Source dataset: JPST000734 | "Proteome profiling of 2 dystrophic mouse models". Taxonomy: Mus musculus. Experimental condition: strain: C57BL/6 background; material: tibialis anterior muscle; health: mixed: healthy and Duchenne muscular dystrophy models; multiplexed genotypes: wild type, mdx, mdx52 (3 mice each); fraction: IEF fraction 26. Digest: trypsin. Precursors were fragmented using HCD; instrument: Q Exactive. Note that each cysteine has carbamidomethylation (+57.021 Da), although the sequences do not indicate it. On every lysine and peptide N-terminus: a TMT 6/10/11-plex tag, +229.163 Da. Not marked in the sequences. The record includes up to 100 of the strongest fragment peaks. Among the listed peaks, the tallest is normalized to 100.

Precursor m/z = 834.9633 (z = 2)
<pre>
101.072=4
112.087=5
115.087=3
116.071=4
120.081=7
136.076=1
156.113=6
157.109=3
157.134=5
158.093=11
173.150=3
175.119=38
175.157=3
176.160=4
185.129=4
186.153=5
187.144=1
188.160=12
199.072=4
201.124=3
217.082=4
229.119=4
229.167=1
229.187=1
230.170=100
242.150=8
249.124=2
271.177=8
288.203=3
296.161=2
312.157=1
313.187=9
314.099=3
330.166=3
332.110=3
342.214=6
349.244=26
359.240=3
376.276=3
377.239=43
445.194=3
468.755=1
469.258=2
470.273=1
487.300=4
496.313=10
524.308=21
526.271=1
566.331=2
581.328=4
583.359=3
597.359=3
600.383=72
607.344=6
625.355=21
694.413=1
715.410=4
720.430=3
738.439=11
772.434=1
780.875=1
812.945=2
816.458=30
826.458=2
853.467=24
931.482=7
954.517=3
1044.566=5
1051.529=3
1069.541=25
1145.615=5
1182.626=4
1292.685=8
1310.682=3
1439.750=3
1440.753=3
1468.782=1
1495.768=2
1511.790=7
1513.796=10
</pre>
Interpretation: FFTLDTDLQALR (0.99)
Elemental formula: C74[13C]4H122N17[15N]O22
Monoisotopic mass: 1667.9086 Da
Precursor error: +2.1 ppm
Intensity explained: 86%
Bonds covered: 11 of 11
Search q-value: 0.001
Source protein: Inactive phospholipase C-like protein 1 (Plcl1, Q3USB7)
Location: 135-146
Order not fixed by the main ion series: none
What each peak is: 101.072 [Q immonium] | 112.087 [R-17 immonium] | 120.081 [F immonium] | 157.109 [y1-18] | 157.134 [int. AL-28] | 158.093 [y1-17] | 175.119 [y1] | 185.129 [int. AL] | 199.072 [int. DT-18] | 201.124 [int. LD-28] | 217.082 [int. DT] | 229.119 [int. LD] | 230.170 [cleaved tag] | 242.150 [int. LQ] | 249.124 [int. FT] | 271.177 [y2-17] | 288.203 [y2] | 312.157 [int. TLD-18] | 313.187 [int. LQA] | 314.099 [int. DTD-18] | 330.166 [int. TLD] | 332.110 [int. DTD] | 342.214 [y3-17] | 349.244 [a1] | 359.240 [y3] | 377.239 [b1] | 445.194 [int. LDTD] | 470.273 [y4-17] | 487.300 [y4] | 496.313 [a2] | 524.308 [b2] | 583.359 [y5-17] | 597.359 [a3] | 600.383 [y5] | 607.344 [b3-18] | 625.355 [b3] | 715.410 [y6] | 720.430 [b4-18] | 738.439 [b4] | 816.458 [y7] | 853.467 [b5] | 931.482 [y8] | 954.517 [b6] | 1044.566 [y9] | 1051.529 [b7-18] | 1069.541 [b7] | 1145.615 [y10] | 1182.626 [b8] | 1292.685 [y11] | 1310.682 [b9]